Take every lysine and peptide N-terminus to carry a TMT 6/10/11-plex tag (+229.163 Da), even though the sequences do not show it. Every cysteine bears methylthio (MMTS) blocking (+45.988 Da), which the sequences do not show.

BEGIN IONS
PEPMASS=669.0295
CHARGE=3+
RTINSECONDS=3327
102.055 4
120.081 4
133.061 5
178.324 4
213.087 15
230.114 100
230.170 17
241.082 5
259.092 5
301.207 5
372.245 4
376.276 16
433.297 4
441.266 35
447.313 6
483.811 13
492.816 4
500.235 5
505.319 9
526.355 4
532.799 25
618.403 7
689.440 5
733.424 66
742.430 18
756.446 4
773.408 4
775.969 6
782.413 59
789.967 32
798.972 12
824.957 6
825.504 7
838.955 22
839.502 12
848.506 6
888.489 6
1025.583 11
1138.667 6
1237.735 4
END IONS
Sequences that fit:
* AAS[Phospho]PAKPSSLDLVPN, 99%
Chemical formula: C80[13C]8H148N19[15N]2O29P
Precursor mass error: -1.6 ppm
Explained intensity: 74%
Bonds covered: 7 of 14
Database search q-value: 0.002
Source protein: Synaptopodin (Synpo, Q8CC35)
Measured neutral mass: 2004.067 Da
Peptide ends: one end was not made by the enzyme
Residues the ladder does not order: S3-K6, P7-D11
Annotation: {"y1": 133.061, "y2-NH3": 213.087, "y2": 230.114, "tag ion": 230.170, "b1": 301.207, "b2": 372.245, "b3-H3PO4": 441.266, "b6-H3PO4++": 483.811, "int. PSSLD": 500.235, "int. PAK": 526.355, "b6++": 532.799, "b11-H3PO4++": 733.424, "b11-H2O++": 773.408, "b11++": 782.413, "b12-H3PO4++": 789.967, "b12++": 838.955, "b13-H3PO4++": 839.502, "b13++": 888.489, "b9-H3PO4": 1237.735}

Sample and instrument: The origin of the sample is Mus musculus. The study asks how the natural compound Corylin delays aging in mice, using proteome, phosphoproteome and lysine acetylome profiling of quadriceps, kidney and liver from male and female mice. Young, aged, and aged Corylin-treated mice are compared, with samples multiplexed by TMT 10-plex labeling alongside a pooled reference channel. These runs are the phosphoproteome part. Recorded for this sample: strain: C57BL/6J; material: quadriceps muscle; extract: TiO2 phosphopeptide enrichment (acetyl-lysine flow-through); sex: male; mixed groups: young, aged, aged + Corylin, pooled reference. Enzyme used for proteolysis: trypsin. Acquired on Orbitrap Fusion Lumos.